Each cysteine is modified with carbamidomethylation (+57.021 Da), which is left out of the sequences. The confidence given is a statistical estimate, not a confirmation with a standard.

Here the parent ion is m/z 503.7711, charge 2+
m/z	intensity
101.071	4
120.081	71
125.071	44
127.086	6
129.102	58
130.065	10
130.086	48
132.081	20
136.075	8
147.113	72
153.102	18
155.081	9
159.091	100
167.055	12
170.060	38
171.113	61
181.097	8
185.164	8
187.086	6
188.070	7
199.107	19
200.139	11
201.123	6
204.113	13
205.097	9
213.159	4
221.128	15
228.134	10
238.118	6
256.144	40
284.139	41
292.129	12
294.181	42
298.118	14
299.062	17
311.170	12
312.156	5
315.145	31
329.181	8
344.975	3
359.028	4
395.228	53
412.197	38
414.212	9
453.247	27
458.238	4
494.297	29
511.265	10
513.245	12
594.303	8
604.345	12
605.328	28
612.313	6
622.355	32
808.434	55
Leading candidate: TPWQVTFK 99%
Modifications: none; Monoisotopic mass: 1005.5284 Da; Precursor error: -0.7 ppm; Backbone bonds with an ion: 7 of 7; Neutral mass: 1005.528 Da
Annotation:
101.071	4	imm Q
120.081	71	imm F
125.071	44	unassigned
127.086	6	unassigned
129.102	58	y1-H2O
130.065	10	unassigned
130.086	48	y1-NH3
132.081	20	unassigned
136.075	8	unassigned
147.113	72	y1
153.102	18	unassigned
155.081	9	unassigned
159.091	100	imm W
167.055	12	unassigned
170.060	38	unassigned
171.113	61	a2
181.097	8	b2-H2O
185.164	8	unassigned
187.086	6	unassigned
188.070	7	unassigned
199.107	19	b2
200.139	11	int(QV-CO)
201.123	6	int(VT)
204.113	13	unassigned
205.097	9	unassigned
213.159	4	unassigned
221.128	15	unassigned
228.134	10	int(QV)
238.118	6	unassigned
256.144	40	int(PW-CO)
284.139	41	int(PW)
292.129	12	unassigned
294.181	42	y2
298.118	14	unassigned
299.062	17	unassigned
311.170	12	int(QVT-H2O)
312.156	5	unassigned
315.145	31	int(WQ)
329.181	8	int(QVT)
344.975	3	unassigned
359.028	4	unassigned
395.228	53	y3
412.197	38	int(PWQ)
414.212	9	int(WQV)
453.247	27	y7^2+
458.238	4	unassigned
494.297	29	y4
511.265	10	int(PWQV)
513.245	12	b4
594.303	8	b5-H2O
604.345	12	y5-H2O
605.328	28	y5-NH3
612.313	6	b5
622.355	32	y5
808.434	55	y6

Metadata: Source organism: Mus musculus. Experimental condition: strain: CD1; material: plasma; extract: heparin-bound fraction; health: normal pancreas. The peptides come from proteins digested with trypsin. Acquisition was done on Q Exactive.